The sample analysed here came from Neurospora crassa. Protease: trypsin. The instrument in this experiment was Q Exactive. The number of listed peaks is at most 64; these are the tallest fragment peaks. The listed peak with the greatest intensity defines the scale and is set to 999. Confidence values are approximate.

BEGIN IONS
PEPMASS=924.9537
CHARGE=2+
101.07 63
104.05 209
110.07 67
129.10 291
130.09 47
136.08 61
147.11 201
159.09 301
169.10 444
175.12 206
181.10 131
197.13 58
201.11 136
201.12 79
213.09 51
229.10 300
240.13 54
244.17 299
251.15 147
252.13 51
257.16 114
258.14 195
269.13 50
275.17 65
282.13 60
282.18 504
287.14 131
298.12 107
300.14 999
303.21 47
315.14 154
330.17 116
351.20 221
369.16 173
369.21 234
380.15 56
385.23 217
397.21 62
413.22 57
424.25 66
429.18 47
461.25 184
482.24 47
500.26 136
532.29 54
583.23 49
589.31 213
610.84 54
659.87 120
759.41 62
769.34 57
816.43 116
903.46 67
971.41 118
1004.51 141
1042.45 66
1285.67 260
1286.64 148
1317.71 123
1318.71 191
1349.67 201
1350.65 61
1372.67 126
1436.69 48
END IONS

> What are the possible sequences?
MPALSPTM[Oxidation]TSGGIGAWQK (0.99)

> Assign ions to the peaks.
300.14 = b3, 282.18 = int. PAL, 169.10 = int. PA, 159.09 = imm. W, 229.10 = b2, 129.10 = y1-H2O, 369.21 = int. PALS, 385.23 = a4, 589.31 = y5, 104.05 = imm. M, 1349.67 = y13, 147.11 = y1, 258.14 = y2-NH3, 461.25 = y3, 315.14 = int. WQ, 201.11 = a2, 500.26 = b5, 816.43 = y8, 257.16 = y2-H2O, 201.12 = int. LS, 275.17 = y2, 101.07 = imm. Q, 759.41 = y7, 282.13 = b3-H2O, 413.22 = b4, 532.29 = y4, 1436.69 = y14, 482.24 = b5-H2O, 130.09 = y1-NH3

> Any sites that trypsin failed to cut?
There are none.

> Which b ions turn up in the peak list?
b2, b3, b4 and b5.

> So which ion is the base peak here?
The signal at m/z 300.14 corresponds to b3, namely the first 3 residues (MPA), charge 1+.

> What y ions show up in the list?
y1, y2, y3, y4, y5, y7, y8, y13 and y14.